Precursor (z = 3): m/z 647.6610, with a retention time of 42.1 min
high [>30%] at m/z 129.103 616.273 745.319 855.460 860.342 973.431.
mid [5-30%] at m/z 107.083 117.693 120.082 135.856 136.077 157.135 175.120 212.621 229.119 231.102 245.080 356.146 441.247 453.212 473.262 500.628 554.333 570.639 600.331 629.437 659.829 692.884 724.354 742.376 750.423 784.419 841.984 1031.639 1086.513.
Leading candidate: IAQQITEAILDEYYDR
Certainty: 99%
PTMs: none
Formula: C86H133N21O30
Error: +4.3 ppm
Share of listed intensity explained: 64%
Protein match: Uncharacterized protein (SAMN02745219_01418, A0A1M6FAE5)
Identified fragments:
136.077  immonium Y
157.135  a2
175.120  y1
229.119  internal LD
245.080  internal DE
441.247  b4
453.212  y3
554.333  b5
616.273  y4
745.319  y5
784.419  b7
855.460  b8
860.342  y6
973.431  y7
1086.513  y8

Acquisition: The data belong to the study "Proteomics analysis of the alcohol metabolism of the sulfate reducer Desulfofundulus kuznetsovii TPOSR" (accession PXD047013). Taxon: Desulfofundulus sp. TPOSR. Recorded for this sample: strain: TPOSR (DSM 110707); genome: GCF_011393055.1; material: cells; treatment: lactate (20 mM) as electron donor; time: mid-exponential phase. The digest was prepared with trypsin. Peptides were fragmented with HCD and the spectra were recorded on Orbitrap Exploris 480.